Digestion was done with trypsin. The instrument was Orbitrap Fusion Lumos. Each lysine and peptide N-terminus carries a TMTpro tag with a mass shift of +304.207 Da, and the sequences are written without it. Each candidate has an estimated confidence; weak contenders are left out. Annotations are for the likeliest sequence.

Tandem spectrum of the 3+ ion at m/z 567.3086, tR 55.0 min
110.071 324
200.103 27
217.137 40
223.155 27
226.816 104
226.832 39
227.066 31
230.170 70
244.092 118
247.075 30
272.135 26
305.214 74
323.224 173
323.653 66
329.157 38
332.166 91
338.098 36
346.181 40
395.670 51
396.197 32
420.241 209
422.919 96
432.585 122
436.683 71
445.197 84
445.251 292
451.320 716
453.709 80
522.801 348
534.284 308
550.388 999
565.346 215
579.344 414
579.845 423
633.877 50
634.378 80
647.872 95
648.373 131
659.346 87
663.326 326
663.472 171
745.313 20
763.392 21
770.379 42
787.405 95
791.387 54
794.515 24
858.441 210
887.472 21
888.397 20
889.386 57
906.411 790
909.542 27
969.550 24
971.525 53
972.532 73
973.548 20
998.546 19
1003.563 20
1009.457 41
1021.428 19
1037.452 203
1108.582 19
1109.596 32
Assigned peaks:
- int(NE), 244.092
- int(DM), 247.075
- tag ion, 305.214
- b1, 420.241
- y1, 451.320
- b2, 534.284
- y2, 550.388
- b3, 663.326
- y3, 663.472
- a4, 763.392
- b4, 791.387
- y4, 794.515
- b5-H2O, 888.397
- b5-NH3, 889.386
- b5, 906.411
- y5, 909.542
- a6, 1009.457
- b6, 1037.452
Suggested sequence: DNEQDMIVK
Posterior probability: 99%
PTMs: only the fixed ones
Explained intensity: 48%
Bonds covered: 8 of 8
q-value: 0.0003